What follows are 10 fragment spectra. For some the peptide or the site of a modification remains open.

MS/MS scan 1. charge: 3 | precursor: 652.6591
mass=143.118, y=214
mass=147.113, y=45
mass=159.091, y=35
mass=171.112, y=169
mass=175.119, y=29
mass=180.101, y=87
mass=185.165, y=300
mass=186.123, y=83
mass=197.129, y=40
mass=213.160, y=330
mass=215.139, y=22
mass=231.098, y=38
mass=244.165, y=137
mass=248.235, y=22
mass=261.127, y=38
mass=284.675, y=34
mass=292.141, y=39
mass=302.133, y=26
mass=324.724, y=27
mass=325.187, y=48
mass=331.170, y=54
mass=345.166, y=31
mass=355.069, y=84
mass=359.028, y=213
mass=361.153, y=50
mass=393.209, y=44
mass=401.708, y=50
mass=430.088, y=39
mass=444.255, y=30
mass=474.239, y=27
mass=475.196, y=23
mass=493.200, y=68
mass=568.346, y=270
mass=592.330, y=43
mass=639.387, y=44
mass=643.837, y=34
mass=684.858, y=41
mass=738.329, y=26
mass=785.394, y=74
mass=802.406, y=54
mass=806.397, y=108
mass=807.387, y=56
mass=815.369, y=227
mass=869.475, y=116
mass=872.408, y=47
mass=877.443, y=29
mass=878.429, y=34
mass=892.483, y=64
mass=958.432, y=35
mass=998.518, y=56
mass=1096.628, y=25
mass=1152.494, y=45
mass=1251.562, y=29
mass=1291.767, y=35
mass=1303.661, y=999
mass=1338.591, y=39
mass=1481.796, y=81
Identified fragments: 175.119 (y1) | 185.165 (a2) | 213.160 (b2) | 292.141 (int PGH) | 738.329 (y12(2+)) | 806.397 (y6) | 815.369 (y14(2+)) | 877.443 (y7) | 1152.494 (y9) | 1251.562 (y10) | 1338.591 (y11)
Shortlist:
1. IVIPGHSVC[+57.0215]DAPQQFMR selected as M+1, probability 0.99
Measured neutral mass: 1954.955 Da (M+1 peak)

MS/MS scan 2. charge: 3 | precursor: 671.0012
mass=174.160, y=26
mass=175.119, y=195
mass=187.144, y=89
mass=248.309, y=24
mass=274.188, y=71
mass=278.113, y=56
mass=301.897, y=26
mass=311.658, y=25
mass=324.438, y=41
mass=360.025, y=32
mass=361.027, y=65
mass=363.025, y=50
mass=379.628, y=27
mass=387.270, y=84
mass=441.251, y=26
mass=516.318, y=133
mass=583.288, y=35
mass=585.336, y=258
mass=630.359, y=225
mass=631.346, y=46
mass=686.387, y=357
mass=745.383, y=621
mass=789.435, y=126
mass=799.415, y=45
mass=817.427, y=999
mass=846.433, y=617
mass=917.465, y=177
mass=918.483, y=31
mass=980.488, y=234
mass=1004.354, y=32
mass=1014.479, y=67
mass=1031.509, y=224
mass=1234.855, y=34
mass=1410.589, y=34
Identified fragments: 175.119 (y1) | 274.188 (y2) | 278.113 (int YN) | 387.270 (y3) | 516.318 (y4) | 583.288 (b10(2+)) | 585.336 (b5) | 630.359 (y5) | 686.387 (b6) | 745.383 (y6) | 789.435 (a7) | 799.415 (b7-H2O) | 817.427 (b7) | 846.433 (y7) | 917.465 (y8) | 980.488 (b8) | 1014.479 (y9-NH3) | 1031.509 (y9)
Shortlist:
1. TRIVDTMYNATN[+0.9840]NELVR, probability 0.50
2. TRIVDTMYNATNN[+0.9840]ELVR, probability 0.50
The peaks do not settle the modification site.
Measured neutral mass: 2009.982 Da

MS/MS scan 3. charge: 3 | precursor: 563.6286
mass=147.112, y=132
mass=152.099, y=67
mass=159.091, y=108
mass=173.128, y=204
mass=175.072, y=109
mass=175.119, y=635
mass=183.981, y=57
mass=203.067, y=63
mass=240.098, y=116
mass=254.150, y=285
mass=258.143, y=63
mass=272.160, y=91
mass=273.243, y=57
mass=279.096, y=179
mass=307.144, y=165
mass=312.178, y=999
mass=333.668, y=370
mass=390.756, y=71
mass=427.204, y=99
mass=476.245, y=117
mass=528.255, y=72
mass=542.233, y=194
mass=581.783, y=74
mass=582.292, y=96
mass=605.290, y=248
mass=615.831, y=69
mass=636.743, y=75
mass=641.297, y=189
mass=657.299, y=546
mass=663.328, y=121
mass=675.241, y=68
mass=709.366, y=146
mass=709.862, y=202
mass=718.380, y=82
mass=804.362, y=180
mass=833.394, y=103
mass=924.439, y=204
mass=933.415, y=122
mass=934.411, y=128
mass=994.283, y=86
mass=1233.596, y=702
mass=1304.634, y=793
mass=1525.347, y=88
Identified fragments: 175.119 (y1) | 254.150 (b3-H2O) | 272.160 (b3) | 333.668 (y5(2+)) | 581.783 (y10(2+)) | 709.366 (y13(2+)) | 709.862 (y13(2+) 13C) | 1233.596 (y11) | 1304.634 (y12)
Shortlist:
1. ASILAAANPVN[+0.9840]GRYDR, probability 0.85
Mass error: -0.1 ppm; Measured neutral mass: 1687.864 Da

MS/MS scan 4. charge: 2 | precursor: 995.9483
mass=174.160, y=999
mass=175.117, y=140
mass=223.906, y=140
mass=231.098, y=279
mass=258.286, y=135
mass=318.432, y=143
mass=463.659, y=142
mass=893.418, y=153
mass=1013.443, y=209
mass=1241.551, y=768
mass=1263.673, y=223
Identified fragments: 175.117 (y1) | 231.098 (b2) | 1013.443 (y8) | 1241.551 (y10)
Shortlist:
1. TEYQNIDLDC[+57.0215]AYITDR selected as M+1, probability 0.90
Measured neutral mass: 1989.882 Da (M+1 peak)

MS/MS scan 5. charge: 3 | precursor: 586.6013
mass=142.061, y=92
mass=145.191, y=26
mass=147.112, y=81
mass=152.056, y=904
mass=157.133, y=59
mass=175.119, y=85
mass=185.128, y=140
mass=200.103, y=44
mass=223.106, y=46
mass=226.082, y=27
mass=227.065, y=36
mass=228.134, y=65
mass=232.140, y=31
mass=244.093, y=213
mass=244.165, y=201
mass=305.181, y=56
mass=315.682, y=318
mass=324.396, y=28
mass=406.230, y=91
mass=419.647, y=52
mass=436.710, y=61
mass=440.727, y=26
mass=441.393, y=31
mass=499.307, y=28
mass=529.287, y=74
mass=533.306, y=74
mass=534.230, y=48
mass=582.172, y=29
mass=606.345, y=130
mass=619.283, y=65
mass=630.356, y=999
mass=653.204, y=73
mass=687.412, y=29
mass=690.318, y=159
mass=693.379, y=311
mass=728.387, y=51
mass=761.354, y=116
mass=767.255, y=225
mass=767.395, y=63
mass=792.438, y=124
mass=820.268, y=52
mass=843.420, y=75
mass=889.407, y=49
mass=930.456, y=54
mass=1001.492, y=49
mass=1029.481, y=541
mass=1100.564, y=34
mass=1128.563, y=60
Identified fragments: 147.112 (y1) | 226.082 (b2-H2O) | 227.065 (b2-NH3) | 244.093 (b2) | 305.181 (y3) | 406.230 (y4) | 582.172 (b5) | 606.345 (y6) | 653.204 (b6) | 693.379 (y7) | 767.255 (b7) | 792.438 (y8)
Shortlist:
1. DQANEANAQVSSLTSAK, carrying an aluminium ion in place of three protons (+23.958 Da) at an undetermined site, probability 0.90
Measured neutral mass: 1756.782 Da

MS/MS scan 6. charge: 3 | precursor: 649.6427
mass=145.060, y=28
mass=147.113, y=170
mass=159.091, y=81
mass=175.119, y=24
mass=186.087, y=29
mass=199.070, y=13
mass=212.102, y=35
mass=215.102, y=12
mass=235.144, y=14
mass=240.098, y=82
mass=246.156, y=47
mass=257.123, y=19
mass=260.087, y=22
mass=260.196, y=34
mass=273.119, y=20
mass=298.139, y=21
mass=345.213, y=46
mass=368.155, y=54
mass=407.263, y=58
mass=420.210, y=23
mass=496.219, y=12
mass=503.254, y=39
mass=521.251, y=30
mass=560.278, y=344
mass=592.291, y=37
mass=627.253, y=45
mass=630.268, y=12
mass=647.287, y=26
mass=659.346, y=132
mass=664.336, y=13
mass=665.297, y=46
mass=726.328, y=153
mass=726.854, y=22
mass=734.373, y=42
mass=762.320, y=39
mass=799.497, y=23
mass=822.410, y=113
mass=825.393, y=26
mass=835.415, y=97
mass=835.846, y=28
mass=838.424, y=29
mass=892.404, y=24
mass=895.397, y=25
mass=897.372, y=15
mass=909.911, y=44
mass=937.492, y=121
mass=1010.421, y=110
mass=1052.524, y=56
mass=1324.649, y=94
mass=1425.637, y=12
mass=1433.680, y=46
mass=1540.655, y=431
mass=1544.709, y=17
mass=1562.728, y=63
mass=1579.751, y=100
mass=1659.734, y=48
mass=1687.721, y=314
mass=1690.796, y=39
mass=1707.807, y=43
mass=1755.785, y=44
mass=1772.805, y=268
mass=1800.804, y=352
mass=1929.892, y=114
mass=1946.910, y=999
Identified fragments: 147.113 (y1) | 215.102 (int DV) | 240.098 (b2-NH3) | 257.123 (b2) | 260.196 (y2) | 368.155 (b3) | 407.263 (y3) | 496.219 (b4) | 762.320 (b12-NH3(2+)) | 835.846 (b13-NH3(2+)) | 838.424 (y6) | 892.404 (b14-NH3(2+)) | 895.397 (b7) | 937.492 (y7) | 1010.421 (b8) | 1052.524 (y8) | 1425.637 (b11) | 1433.680 (y11-H2O) | 1540.655 (b12) | 1562.728 (y12-NH3) | 1579.751 (y12) | 1659.734 (a13) | 1687.721 (b13) | 1690.796 (y13) | 1772.805 (a14) | 1800.804 (b14) | 1946.910 (parent)
Shortlist:
1. QQQ[-17.0265]QQRDDVC[+57.0215]RDFLK, probability 0.35
2. QQQQQ[-17.0265]RDDVC[+57.0215]RDFLK, probability 0.10
3. QQQQ[-17.0265]QRDDVC[+57.0215]RDFLK, probability 0.10
4. Q[-17.0265]QQQQRDDVC[+57.0215]RDFLK, probability 0.10
The peaks do not settle the modification site.
Measured neutral mass: 1945.906 Da

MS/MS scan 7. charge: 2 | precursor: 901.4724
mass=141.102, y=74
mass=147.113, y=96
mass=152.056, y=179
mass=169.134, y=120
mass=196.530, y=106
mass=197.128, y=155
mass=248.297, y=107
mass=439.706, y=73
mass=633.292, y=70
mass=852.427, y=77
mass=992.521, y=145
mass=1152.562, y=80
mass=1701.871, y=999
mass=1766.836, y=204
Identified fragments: 147.113 (y1) | 169.134 (a2) | 197.128 (b2) | 992.521 (y8) | 1152.562 (y9) | 1701.871 (y14)
Shortlist:
1. VPPELLC[+57.0215]PIC[+57.0215]QSLFK selected as M+1, probability 0.90
Measured neutral mass: 1800.930 Da (M+1 peak)

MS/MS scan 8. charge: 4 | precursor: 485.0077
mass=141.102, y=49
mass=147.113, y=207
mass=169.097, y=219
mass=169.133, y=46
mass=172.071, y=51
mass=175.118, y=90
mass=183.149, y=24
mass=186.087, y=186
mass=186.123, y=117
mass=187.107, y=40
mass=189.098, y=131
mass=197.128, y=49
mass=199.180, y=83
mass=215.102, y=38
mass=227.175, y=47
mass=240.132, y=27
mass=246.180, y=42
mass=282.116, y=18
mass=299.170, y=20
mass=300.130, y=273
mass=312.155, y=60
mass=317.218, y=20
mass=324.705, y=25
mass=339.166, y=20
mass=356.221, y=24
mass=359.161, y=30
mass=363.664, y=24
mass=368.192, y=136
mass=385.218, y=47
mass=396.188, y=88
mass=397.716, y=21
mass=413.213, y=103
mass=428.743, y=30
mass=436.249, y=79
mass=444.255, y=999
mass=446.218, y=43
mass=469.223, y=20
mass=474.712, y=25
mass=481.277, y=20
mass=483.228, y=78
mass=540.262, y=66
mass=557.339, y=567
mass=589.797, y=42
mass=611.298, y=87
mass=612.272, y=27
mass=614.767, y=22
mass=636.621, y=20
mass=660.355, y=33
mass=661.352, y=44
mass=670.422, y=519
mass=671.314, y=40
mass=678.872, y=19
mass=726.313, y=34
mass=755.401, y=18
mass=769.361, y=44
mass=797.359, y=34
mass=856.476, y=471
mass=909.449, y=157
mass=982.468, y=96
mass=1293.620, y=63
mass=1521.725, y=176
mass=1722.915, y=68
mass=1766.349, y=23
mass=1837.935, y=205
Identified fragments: 147.113 (y1) | 187.107 (a2) | 215.102 (b2) | 246.180 (y2) | 317.218 (y3) | 428.743 (y8(2+)) | 589.797 (b11(2+)) | 660.355 (y6) | 755.401 (y14(2+)) | 856.476 (y8) | 1722.915 (y16) | 1837.935 (y17)
Shortlist:
1. VDGRPGENAK[+57.0215]PVDLDAVK, probability 0.45
2. VDGRPGE[+57.0215]NAKPVDLDAVK, probability 0.25
The peaks do not settle the modification site.
Measured neutral mass: 1936.002 Da

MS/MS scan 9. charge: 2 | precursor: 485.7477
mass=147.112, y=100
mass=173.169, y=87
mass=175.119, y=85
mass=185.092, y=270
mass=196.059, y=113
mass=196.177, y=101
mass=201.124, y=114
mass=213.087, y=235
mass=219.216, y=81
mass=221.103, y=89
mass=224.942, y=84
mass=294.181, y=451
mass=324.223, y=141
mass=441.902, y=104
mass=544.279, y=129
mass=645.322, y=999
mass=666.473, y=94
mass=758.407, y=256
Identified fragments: 147.112 (y1) | 185.092 (a2) | 213.087 (b2) | 294.181 (y2) | 544.279 (y4) | 645.322 (y5) | 758.407 (y6)
Shortlist:
1. DPITSYFK, probability 0.99
Mass error: +0.1 ppm; Measured neutral mass: 969.481 Da

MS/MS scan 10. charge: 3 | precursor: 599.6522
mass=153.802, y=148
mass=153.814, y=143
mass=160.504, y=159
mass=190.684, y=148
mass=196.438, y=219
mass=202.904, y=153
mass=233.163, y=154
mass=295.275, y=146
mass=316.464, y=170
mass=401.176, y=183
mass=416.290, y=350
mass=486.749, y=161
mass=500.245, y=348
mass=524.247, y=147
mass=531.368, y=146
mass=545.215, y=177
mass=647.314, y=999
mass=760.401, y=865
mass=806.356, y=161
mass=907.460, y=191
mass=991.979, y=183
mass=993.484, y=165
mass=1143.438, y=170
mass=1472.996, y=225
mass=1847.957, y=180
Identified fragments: 401.176 (b3) | 416.290 (y4) | 500.245 (b4) | 647.314 (b5) | 760.401 (b6) | 907.460 (b7)
Shortlist:
1. ERDVFLFNDMIVVAK selected as M+1, probability 0.90
Measured neutral mass: 1795.935 Da (M+1 peak)

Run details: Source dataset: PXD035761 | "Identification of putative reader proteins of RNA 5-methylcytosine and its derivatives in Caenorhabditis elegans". Sampled organism(s): Caenorhabditis elegans. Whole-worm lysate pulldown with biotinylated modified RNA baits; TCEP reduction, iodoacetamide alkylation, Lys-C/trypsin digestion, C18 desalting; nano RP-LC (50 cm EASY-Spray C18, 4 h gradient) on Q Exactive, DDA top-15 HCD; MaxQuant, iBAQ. Peptides were generated by digestion with trypsin. For these measurements the instrument was Q Exactive. The software merged each recognised isotope cluster into one peak at charge 1.